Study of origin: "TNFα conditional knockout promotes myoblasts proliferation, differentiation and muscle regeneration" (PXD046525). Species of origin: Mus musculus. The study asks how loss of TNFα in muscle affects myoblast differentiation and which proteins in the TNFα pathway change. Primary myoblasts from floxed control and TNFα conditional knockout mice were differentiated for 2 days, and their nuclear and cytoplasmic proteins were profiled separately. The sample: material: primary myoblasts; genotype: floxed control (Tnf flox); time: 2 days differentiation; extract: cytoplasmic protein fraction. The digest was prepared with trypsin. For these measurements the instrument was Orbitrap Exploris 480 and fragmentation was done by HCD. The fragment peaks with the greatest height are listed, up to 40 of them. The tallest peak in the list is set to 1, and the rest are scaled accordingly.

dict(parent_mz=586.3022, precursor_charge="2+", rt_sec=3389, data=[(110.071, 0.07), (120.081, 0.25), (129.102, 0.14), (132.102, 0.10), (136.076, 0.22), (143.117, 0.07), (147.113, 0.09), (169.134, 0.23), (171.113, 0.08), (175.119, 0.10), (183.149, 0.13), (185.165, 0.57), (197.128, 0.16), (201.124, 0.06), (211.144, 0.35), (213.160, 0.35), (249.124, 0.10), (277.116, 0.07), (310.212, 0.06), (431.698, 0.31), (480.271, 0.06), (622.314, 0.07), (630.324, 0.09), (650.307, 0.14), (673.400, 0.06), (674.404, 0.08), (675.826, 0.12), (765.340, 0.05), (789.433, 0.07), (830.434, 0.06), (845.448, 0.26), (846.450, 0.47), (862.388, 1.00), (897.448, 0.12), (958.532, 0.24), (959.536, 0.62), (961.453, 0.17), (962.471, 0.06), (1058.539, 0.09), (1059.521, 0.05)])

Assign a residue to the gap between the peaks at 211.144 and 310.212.
For a gap of 99.068, the match is valine (V), with residue mass 99.068.

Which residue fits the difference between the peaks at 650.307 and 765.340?
That is a gap of 115.033, so it matches aspartate (D) (residue mass 115.027).

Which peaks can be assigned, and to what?
* 175.119 = y1 +R
* 650.307 = y5
* 765.340 = y6 +D
* 862.388 = y7 +P
* 431.698 = y7²⁺
* 961.453 = y8 +V
* 211.144 = b2 +IP
* 310.212 = b3 +V
* 183.149 = a2
* 120.081 = F immonium

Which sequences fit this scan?
IPVPDFC[Carbamidomethyl]APR
Probability correct: 99%

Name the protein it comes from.
Paladin (Pald1, P70261), residues 628 to 637.